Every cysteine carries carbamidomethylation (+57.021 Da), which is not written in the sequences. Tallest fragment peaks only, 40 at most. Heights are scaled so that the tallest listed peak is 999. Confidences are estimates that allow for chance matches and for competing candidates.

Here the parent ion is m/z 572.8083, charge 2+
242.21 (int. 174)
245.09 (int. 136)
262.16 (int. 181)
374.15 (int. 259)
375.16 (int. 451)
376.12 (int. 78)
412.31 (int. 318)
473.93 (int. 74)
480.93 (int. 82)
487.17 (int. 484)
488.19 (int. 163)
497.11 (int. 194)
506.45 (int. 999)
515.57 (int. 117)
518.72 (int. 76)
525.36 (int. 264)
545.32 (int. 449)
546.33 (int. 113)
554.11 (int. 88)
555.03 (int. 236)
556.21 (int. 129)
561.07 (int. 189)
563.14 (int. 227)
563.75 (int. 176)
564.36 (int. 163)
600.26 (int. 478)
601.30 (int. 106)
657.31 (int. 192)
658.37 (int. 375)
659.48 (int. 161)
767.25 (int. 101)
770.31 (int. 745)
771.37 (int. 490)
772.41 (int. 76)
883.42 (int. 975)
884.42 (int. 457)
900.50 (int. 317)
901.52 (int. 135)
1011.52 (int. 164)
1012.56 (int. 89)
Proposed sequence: DEEILGILKD (99%)
Modifications: none
Formula: C50H85N11O19
Calculated monoisotopic mass: 1143.6023 Da
Intensity explained: 71%
Source protein: Protein groES (KP509_20G013200, A0A8T2SG76)
Position in protein: 90-99
Taxon: Ceratopteris richardii
Measured neutral mass: 1143.602 Da
Marked peaks:
  506.45 b9^2+ or y9-H2O^2+
  883.42 b8
  770.31 b7
  487.17 b4
  600.26 b5
  884.42 b8 isotope
  375.16 y3
  545.32 y5
  658.37 y6
  900.50 y8
  374.15 b3
  657.31 b6
  262.16 y2
  563.75 p-H2O^2+
  1011.52 b9
  659.48 y6 isotope
  245.09 b2 or y2-NH3
  901.52 y8 isotope
  515.57 y9^2+
  546.33 y5 isotope
  601.30 b5 isotope
  376.12 y3 isotope

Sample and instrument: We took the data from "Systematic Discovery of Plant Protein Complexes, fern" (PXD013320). Origin (species): Ceratopteris richardii. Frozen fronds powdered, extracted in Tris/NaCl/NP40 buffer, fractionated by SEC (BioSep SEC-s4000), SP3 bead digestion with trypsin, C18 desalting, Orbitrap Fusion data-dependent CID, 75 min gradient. Recorded for this sample: run type: fraction series; material: frond extract; extract: native extract, size exclusion chromatography. enzyme=trypsin. Instrument for these spectra: Orbitrap Fusion. MS2 resolution: low (0.5 m/z tolerance).